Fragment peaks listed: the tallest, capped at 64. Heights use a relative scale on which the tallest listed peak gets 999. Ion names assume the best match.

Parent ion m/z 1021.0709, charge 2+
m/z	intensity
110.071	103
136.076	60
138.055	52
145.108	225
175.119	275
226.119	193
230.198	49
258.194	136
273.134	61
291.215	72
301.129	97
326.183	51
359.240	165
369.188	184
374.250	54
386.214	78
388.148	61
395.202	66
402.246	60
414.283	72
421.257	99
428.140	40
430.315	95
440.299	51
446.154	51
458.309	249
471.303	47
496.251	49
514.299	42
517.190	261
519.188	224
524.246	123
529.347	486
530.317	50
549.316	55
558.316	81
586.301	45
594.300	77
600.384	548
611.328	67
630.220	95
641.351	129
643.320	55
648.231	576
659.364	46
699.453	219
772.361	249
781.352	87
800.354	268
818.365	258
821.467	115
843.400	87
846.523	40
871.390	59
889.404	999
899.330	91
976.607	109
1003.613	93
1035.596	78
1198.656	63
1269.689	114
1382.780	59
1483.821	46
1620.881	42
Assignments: 175.119 y1 +R, 386.214 y3 +PN, 611.328 y5 +PQ, 821.467 y7 +PL, 1035.596 y9 +LT, 1198.656 y10 +Y, 1269.689 y11 +A, 1382.780 y12 +I, 1483.821 y13 +T, 1620.881 y14 +H, 258.194 b1 +(+144.10)-I, 421.257 b2 +Y, 558.316 b3 +H, 659.364 b4 +T, 369.188 y3-NH3, 594.300 y5-NH3, 641.351 b4-H2O, 230.198 a1, 530.317 a3, 110.071 imm H, 136.076 imm Y, 145.108 cleaved tag
Ranked matches:
1) (+144.10)-IYHTIAYLTPLPQPNR (high)
Modified residues: an iTRAQ 4-plex tag on the N-terminus
Calculated monoisotopic mass: 2040.1278 Da
Mass error: -0.3 ppm
Explained intensity: 25%
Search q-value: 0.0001
Protein's organism: Mus musculus
Measured neutral mass: 2040.127 Da
Residues the ladder does not order: L8-T9, P10-L11, P12-Q13, P14-N15

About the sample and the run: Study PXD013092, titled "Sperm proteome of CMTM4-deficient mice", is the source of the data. The sample comes from Mus musculus. The sample: material: sperm; itraq mix: Cmtm4 knockout and wild type. Cleavage enzyme: trypsin. Instrument for these spectra: Q Exactive.